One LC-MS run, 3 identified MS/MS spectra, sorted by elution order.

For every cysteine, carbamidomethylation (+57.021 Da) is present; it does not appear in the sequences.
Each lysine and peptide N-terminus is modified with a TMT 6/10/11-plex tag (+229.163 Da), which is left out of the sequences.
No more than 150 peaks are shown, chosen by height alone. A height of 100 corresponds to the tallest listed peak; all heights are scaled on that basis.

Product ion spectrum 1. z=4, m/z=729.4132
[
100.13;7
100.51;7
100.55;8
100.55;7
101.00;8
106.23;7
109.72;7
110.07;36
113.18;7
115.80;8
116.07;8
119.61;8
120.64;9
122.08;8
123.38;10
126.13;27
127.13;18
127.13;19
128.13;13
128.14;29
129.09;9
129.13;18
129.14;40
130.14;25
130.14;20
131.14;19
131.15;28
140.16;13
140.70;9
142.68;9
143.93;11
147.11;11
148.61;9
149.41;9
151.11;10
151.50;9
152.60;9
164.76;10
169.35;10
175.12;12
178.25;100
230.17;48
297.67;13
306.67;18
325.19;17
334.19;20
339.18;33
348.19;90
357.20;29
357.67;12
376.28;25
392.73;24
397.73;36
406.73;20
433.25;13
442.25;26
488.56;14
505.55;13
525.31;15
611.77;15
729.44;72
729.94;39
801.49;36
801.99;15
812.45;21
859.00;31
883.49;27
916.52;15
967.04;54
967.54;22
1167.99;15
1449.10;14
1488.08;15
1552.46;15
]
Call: TGHSTVAVTDDGTANGKLVGLVTSR
Estimated confidence: strong, 90%
Theoretical neutral mass: 2913.5925 Da; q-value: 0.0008; Protein's organism: Desulfitobacterium hafniense; Residues the ladder does not order: T1-H3, G12-S24
Assigned peaks: 110.07 (immonium H), 126.13 (reporter ion), 127.13 (reporter ion), 127.13 (reporter ion), 128.13 (reporter ion), 128.14 (reporter ion), 129.13 (reporter ion), 129.14 (reporter ion), 130.14 (reporter ion), 130.14 (reporter ion), 131.14 (reporter ion), 131.15 (reporter ion), 175.12 (y1), 230.17 (cleaved tag), 297.67 (b4-H2O(2+)), 306.67 (b4(2+)), 348.19 (b5-H2O(2+)), 357.20 (b5(2+)), 397.73 (b6-H2O(2+)), 406.73 (b6(2+)), 433.25 (b7-H2O(2+)), 442.25 (b7(2+)), 525.31 (b3), 801.49 (y14(2+)), 801.99 (y14(2+) M+1), 812.45 (b6), 859.00 (y15(2+)), 883.49 (b7), 916.52 (y16(2+)), 967.04 (y17(2+)), 967.54 (y17(2+) M+1)

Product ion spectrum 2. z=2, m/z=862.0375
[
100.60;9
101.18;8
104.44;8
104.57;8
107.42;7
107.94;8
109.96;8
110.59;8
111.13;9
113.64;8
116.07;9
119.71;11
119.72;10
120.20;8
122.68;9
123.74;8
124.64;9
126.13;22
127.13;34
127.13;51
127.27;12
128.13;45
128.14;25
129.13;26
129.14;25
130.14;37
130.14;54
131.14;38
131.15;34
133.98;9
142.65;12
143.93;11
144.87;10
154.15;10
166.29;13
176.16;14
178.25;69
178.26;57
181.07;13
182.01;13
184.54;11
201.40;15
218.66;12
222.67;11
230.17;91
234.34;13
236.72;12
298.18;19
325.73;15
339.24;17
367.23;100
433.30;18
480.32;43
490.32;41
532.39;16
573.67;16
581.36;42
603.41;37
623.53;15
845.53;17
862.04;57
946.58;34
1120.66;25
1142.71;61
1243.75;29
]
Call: HLTPVTLELGGK
Estimated confidence: very strong, 99%
Theoretical neutral mass: 1722.0446 Da; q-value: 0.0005; Protein's organism: Desulfitobacterium hafniense; Residues the ladder does not order: P4-V5, L7-E8, G11-K12
Assigned peaks: 126.13 (reporter ion), 127.13 (reporter ion), 127.13 (reporter ion), 128.13 (reporter ion), 128.14 (reporter ion), 129.13 (reporter ion), 129.14 (reporter ion), 130.14 (reporter ion), 130.14 (reporter ion), 131.14 (reporter ion), 131.15 (reporter ion), 230.17 (cleaved tag), 298.18 (internal-TPV), 339.24 (a1), 367.23 (b1), 433.30 (y2), 480.32 (b2), 490.32 (y3), 581.36 (b3), 603.41 (y4), 845.53 (y6), 862.04 (precursor(2+)), 946.58 (y7), 1120.66 (b8), 1142.71 (y9), 1243.75 (y10)

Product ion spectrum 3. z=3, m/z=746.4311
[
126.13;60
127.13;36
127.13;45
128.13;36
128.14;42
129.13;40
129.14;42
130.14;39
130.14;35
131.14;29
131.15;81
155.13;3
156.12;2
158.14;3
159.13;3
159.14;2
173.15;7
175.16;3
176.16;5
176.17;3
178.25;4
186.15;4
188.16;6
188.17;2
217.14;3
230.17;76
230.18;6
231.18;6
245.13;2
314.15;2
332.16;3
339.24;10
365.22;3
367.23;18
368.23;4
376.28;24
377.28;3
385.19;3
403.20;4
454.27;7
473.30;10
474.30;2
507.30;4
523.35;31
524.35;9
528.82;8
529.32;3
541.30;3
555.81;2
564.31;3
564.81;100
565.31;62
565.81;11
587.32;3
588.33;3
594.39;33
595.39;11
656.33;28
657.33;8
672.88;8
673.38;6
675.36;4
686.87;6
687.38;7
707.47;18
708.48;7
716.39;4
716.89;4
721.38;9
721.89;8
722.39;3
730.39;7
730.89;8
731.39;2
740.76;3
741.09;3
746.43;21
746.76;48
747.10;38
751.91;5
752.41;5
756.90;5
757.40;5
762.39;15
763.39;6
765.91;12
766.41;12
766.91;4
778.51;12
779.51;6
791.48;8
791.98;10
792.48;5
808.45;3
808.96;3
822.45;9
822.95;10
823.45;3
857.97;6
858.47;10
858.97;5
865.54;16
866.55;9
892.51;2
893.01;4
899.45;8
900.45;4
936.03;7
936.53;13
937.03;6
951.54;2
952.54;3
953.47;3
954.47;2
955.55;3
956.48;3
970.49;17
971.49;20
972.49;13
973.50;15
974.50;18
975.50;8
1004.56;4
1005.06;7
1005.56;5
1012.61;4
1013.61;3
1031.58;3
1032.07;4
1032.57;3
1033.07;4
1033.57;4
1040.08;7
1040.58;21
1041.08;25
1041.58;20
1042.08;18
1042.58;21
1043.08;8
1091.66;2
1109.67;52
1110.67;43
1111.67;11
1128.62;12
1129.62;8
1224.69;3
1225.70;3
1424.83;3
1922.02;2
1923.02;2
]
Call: HSSDKDPFSALAFK
Estimated confidence: very strong, 99%
Theoretical neutral mass: 2236.2461 Da; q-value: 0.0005; Protein's organism: Desulfitobacterium hafniense; Residues the ladder does not order: none
Assigned peaks: 126.13 (reporter ion), 127.13 (reporter ion), 127.13 (reporter ion), 128.13 (reporter ion), 128.14 (reporter ion), 129.13 (reporter ion), 129.14 (reporter ion), 130.14 (reporter ion), 130.14 (reporter ion), 131.14 (reporter ion), 131.15 (reporter ion), 217.14 (internal-PF-CO), 230.17 (cleaved tag), 231.18 (cleaved tag M+1), 245.13 (internal-PF), 314.15 (internal-PFS-H2O), 332.16 (internal-PFS), 339.24 (a1), 367.23 (b1), 368.23 (b1 M+1), 376.28 (y1), 377.28 (y1 M+1), 403.20 (internal-PFSA), 454.27 (b2), 473.30 (internal-DK), 474.30 (internal-DK M+1), 507.30 (b5(2+)), 523.35 (y2), 524.35 (y2 M+1), 541.30 (b3), 555.81 (b6-H2O(2+)), 564.81 (b6(2+)), 565.31 (b6(2+) M+1), 565.81 (b6(2+) M+2), 587.32 (internal-PFSALA), 588.33 (internal-DKD), 594.39 (y3), 595.39 (y3 M+1), 656.33 (b4), 657.33 (b4 M+1), 675.36 (internal-SDKD), 686.87 (b8(2+)), 687.38 (b8(2+) M+1), 707.47 (y4), 708.48 (y4 M+1), 721.38 (b9-H2O(2+)), 721.89 (b9-H2O(2+) M+1), 722.39 (b9-H2O(2+) M+2), 730.39 (b9(2+)), 730.89 (b9(2+) M+1), 731.39 (b9(2+) M+2), 740.76 (precursor-NH3(3+)), 741.09 (precursor-NH3(3+) M+1), 746.43 (precursor(3+)), 746.76 (precursor(3+) M+1), 747.10 (precursor(3+) M+2), 756.90 (b10-H2O(2+)), 757.40 (b10-H2O(2+) M+1), 765.91 (b10(2+)), 766.41 (b10(2+) M+1), 766.91 (b10(2+) M+2), 778.51 (y5), 779.51 (y5 M+1), 791.48 (y10(2+)), 791.98 (y10(2+) M+1), 792.48 (y10(2+) M+2), 822.45 (b11(2+)), 822.95 (b11(2+) M+1), 823.45 (b11(2+) M+2), 857.97 (b12(2+)), 858.47 (b12(2+) M+1), 858.97 (b12(2+) M+2), 865.54 (y6), 866.55 (y6 M+1), 892.51 (y12(2+)), 893.01 (y12(2+) M+1), 936.03 (y13(2+)), 936.53 (y13(2+) M+1), 937.03 (y13(2+) M+2), 1012.61 (y7), 1013.61 (y7 M+1), 1091.66 (y8-H2O), 1109.67 (y8), 1110.67 (y8 M+1), 1111.67 (y8 M+2), 1128.62 (b6), 1129.62 (b6 M+1), 1224.69 (y9), 1225.70 (y9 M+1)

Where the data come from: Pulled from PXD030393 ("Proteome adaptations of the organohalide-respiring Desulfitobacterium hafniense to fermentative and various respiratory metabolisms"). In terms of species, the sample is from Desulfitobacterium hafniense DCB-2. Recorded for this sample: strain: DCB-2; material: cells; extract: OFF-Gel peptide fraction; fraction: 09. enzyme=trypsin. Instrument = Orbitrap Fusion Lumos; fragmentation = HCD.